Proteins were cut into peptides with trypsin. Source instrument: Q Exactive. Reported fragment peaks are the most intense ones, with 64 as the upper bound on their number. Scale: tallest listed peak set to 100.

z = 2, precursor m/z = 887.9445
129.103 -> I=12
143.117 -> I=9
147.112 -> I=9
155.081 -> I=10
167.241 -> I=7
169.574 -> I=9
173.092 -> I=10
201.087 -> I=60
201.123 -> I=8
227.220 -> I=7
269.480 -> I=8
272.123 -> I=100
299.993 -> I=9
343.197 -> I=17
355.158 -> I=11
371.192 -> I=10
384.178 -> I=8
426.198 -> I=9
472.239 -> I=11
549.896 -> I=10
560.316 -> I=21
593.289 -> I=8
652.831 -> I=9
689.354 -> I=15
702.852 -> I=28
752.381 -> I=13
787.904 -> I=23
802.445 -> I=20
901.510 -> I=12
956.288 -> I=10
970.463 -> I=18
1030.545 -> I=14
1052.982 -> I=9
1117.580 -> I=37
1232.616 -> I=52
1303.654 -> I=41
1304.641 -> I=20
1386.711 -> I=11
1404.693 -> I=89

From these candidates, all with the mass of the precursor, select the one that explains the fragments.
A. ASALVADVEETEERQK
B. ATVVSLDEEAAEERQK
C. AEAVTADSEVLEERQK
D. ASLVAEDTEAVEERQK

The answer is C.

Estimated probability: 99%
Interpreted peaks: 147.112 = y1, 560.316 = y4, 689.354 = y5, 802.445 = y6, 901.510 = y7, 1030.545 = y8, 1117.580 = y9, 1232.616 = y10, 1303.654 = y11, 1404.693 = y12, 702.852 = y12++, 752.381 = y13++, 787.904 = y14++, 201.087 = b2, 272.123 = b3, 371.192 = b4, 472.239 = b5, 129.103 = y1-H2O, 173.092 = a2, 343.197 = a4, 201.123 = internal VT